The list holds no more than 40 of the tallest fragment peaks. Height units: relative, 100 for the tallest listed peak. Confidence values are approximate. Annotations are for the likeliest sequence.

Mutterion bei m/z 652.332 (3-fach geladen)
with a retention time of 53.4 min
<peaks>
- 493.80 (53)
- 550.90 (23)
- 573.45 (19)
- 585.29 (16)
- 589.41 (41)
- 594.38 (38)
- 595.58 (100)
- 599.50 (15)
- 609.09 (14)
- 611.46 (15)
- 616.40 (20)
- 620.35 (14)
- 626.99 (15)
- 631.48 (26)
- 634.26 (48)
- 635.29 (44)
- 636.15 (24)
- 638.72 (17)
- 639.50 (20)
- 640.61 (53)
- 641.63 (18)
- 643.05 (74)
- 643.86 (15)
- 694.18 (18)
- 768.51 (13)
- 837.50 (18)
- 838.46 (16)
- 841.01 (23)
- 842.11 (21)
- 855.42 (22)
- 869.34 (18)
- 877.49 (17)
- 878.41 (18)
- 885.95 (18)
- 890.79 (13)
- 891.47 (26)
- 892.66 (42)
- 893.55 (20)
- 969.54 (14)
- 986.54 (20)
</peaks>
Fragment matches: [(573.45, "y5"), (986.54, "y9"), (493.80, "y9 2+"), (550.90, "y10 2+ +N"), (885.95, "y17 2+"), (855.42, "b9"), (969.54, "b10 +N"), (634.26, "b13 2+ +PSN")]
Leading candidate: AIANSDLGLNPSNDGEVIR
Assignment confidence: 0.90
Chemical formula: C81H135N25O31 | Monoisotopic mass: 1953.9756 Da | Intensity explained: 20% | Species: Clostridioides difficile | Precursor neutral mass: 1953.974 Da | Order taken from the database: A1-I2, A3-L9, P11-N13, G15-R19

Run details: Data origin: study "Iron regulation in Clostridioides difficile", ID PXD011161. Sample: Clostridioides difficile 050-P50-2011. Digestion was done with trypsin. Which instrument and fragmentation? LTQ Orbitrap Elite and CID. Fragment tolerance: 0.5 m/z.